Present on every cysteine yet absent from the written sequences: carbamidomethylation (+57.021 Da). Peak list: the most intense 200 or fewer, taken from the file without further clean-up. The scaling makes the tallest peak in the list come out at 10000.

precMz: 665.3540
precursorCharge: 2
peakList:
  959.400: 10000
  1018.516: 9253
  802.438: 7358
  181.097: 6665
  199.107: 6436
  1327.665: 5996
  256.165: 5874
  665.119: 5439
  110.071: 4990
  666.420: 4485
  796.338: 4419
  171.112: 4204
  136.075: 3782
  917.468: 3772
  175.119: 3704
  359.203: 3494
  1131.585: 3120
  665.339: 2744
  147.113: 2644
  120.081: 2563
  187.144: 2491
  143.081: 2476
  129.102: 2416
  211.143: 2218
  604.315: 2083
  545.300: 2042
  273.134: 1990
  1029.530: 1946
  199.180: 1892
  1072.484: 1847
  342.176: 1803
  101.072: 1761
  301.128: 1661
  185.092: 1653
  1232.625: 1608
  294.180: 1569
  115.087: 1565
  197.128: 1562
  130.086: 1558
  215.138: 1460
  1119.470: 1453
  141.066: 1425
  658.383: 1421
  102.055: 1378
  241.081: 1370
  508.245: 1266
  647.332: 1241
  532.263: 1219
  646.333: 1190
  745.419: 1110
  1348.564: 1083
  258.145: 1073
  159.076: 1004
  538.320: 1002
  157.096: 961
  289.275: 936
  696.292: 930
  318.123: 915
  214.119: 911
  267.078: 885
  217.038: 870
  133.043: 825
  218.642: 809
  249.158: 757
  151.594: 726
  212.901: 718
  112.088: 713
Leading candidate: PTITDGSLSVPSR
Posterior probability: 0.99
Modifications: none | Molecular formula: C56H96N16O21 | Calculated mass: 1328.6936 Da | Share of listed intensity explained: 35% | Backbone bonds with an ion: 9 of 12 | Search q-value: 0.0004 | Source protein: Non-muscle caldesmon (Cald1, Q62736) | Residues: 117-129 | Measured neutral mass: 1328.693 Da | Cleavage: one end was not made by the enzyme | Order taken from the database: P1-T2, S9-V10, P11-S12
Fragment annotation: 112.088: imm R-NH3, 171.112: a2+, 175.119: y1+, 181.097: b2-H2O+, 199.107: b2+, 258.145: internal GSL, 294.180: b3-H2O+, 342.176: y3-NH3+, 359.203: y3+, 545.300: y5+, 658.383: y6+, 745.419: y7+, 802.438: y8+, 917.468: y9+, 1018.516: y10+, 1131.585: y11+

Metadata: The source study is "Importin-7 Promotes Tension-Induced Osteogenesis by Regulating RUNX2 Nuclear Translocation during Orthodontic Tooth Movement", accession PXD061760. Organism: Rattus norvegicus. Sample details: material: bone marrow mesenchymal stem cells (lysate); pull-down: anti-IPO7 antibody; extract: immunoprecipitate. The enzyme used for digestion was trypsin. Acquisition was done on Q Exactive. Processing: isotope clusters collapsed and converted to charge 1; other peaks left as measured.